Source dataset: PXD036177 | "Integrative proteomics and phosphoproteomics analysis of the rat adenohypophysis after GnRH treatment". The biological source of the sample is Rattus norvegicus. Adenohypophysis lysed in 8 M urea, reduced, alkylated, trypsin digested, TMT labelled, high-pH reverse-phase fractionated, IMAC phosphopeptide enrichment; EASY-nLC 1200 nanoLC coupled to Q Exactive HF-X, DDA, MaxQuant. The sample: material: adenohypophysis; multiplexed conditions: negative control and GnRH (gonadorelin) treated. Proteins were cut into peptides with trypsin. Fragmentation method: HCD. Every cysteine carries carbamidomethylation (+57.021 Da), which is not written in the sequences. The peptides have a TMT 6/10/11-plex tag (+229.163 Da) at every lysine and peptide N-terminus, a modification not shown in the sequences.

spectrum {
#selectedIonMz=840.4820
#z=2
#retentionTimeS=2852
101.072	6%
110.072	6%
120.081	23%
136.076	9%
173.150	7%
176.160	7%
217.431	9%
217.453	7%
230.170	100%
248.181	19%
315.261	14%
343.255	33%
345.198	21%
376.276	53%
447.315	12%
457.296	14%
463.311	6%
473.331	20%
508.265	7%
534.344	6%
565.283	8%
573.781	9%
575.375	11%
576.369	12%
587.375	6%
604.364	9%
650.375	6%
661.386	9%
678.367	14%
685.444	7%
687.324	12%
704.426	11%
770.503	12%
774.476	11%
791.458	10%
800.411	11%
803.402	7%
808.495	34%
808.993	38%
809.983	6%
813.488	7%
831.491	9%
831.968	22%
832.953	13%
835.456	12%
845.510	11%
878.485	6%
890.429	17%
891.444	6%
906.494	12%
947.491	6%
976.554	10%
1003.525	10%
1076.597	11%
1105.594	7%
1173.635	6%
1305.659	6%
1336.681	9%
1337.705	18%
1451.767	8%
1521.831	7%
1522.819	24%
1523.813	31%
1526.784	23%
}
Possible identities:
#1 LNFGLAMEQAK | high
PTMs: only the fixed ones; Chemical formula: C70[13C]8H128N16[15N]2O20S; Monoisotopic mass: 1678.9482 Da; Share of listed intensity explained: 47%; Bonds covered: 10 of 10; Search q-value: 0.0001; Species: Rattus norvegicus; Precursor neutral mass: 1678.949 Da; Residues the ladder does not order: none
Ions assigned:
Q immonium: 101.072
F immonium: 120.081
intact tag: 230.170
a1: 315.261
b1: 343.255
y1: 376.276
y2: 447.315
b2: 457.296
y3: 575.375
a3: 576.369
b3: 604.364
b4: 661.386
y4: 704.426
b5: 774.476
precursor-18^2+: 831.491
precursor-17^2+: 831.968
y5: 835.456
b6: 845.510
y6: 906.494
b7: 976.554
y8: 1076.597
b8: 1105.594
y10: 1337.705